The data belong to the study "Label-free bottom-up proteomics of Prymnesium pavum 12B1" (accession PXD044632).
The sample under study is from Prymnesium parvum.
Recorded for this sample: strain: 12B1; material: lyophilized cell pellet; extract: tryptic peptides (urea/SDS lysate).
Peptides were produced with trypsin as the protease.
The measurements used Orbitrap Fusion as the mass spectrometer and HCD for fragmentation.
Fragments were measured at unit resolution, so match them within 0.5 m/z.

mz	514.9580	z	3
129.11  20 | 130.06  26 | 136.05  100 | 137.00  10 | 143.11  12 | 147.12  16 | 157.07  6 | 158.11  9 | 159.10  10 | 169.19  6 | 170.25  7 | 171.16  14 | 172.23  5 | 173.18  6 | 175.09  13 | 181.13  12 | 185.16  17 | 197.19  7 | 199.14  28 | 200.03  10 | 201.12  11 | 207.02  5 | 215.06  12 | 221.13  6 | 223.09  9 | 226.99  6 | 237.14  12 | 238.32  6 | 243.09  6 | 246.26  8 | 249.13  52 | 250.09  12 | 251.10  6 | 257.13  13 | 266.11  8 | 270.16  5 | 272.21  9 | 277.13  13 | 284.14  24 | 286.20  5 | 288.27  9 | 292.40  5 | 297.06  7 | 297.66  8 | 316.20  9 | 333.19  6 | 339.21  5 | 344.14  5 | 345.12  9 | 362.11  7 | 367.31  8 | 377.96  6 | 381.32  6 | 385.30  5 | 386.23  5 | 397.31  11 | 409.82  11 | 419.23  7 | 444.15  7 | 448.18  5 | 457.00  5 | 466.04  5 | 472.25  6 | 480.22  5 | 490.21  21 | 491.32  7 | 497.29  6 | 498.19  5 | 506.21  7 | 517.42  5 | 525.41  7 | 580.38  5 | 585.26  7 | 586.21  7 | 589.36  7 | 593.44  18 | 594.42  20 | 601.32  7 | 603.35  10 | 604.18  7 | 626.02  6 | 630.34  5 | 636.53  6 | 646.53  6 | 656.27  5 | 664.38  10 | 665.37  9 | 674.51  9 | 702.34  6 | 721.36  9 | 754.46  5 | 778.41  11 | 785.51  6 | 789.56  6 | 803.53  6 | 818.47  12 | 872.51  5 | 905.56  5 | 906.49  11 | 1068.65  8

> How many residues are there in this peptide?
It contains 14 residues.

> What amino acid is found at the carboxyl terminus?
Residue: lysine (K).

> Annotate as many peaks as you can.
147.12 = y1 +K | 284.14 = y2 +H | 397.31 = y3 +L | 199.14 = y3(2+) | 593.44 = y5 +PV | 664.38 = y6 +A | 905.56 = y9 +GAI | 1068.65 = y10 +Y | 277.13 = b2 +LY | 630.34 = b12(2+) | 129.11 = y1-18 | 130.06 = y1-17 | 249.13 = a2 | 136.05 = imm Y

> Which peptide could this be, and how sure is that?
LYPTYGAIAPVLHK (99%)

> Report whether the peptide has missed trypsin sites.
Missed cleavages: none.

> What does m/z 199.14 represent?
The peak at m/z 199.14 comes from y3(2+), that is, the last 3 residues (LHK), charge 2+.

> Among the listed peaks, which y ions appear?
y1, y2, y3, y5, y6, y9 and y10.